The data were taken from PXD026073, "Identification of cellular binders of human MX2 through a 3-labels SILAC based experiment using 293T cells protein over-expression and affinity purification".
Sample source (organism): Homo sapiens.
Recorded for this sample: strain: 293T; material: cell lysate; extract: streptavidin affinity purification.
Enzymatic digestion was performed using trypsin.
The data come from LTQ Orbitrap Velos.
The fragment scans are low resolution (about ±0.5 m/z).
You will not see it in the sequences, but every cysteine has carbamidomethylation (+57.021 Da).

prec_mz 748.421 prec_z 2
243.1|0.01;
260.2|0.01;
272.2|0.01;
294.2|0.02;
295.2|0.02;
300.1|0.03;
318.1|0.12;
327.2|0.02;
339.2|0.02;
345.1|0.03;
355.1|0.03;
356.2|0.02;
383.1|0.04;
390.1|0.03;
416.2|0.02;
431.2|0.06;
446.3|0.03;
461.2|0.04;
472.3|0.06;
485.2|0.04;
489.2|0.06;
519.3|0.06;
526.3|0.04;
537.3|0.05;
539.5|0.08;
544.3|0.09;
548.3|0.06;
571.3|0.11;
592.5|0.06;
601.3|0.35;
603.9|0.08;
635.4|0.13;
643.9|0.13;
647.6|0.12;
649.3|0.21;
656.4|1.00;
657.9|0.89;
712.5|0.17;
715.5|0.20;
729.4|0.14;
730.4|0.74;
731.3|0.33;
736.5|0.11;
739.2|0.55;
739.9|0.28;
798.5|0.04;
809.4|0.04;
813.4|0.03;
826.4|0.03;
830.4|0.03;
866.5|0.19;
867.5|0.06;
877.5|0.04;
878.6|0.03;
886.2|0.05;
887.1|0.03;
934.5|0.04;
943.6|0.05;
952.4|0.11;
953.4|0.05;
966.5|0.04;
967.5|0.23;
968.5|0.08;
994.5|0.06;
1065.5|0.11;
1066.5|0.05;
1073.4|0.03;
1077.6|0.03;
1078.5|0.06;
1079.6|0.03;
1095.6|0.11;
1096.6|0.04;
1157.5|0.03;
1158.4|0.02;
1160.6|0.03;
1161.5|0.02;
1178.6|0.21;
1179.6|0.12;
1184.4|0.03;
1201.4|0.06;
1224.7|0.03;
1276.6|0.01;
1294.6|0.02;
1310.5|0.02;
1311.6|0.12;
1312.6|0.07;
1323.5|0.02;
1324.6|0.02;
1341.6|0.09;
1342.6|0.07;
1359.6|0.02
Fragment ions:
* 272.2 = b3
* 300.1 = y2-H2O
* 318.1 = y2
* 383.1 = b4-H2O
* 431.2 = y3
* 526.3 = y4-H2O
* 544.3 = y4
* 548.3 = y9++
* 647.6 = y11-H2O++
* 656.4 = y11++
* 739.2 = p-H2O++
* 809.4 = y6
* 866.5 = y7
* 867.5 = y7 13C
* 934.5 = b9-H2O
* 952.4 = b9
* 953.4 = b9 13C
* 967.5 = y8
* 968.5 = y8 13C
* 1065.5 = b10
* 1066.5 = b10 13C
* 1077.6 = y9-H2O
* 1078.5 = y9-NH3
* 1079.6 = y9-NH3 13C
* 1095.6 = y9
* 1096.6 = y9 13C
* 1160.6 = b11-H2O
* 1178.6 = b11
* 1179.6 = b11 13C
* 1224.7 = y10
* 1294.6 = y11-NH3
* 1311.6 = y11
* 1312.6 = y11 13C
* 1341.6 = b12
* 1342.6 = b12 13C
Proposed sequence: AISEQTGK[Label:13C(6)15N(2)]ELLYK[Label:13C(6)15N(2)]
ID confidence: almost certain
Share of listed intensity explained: 44%
Observed mass: 1494.827 Da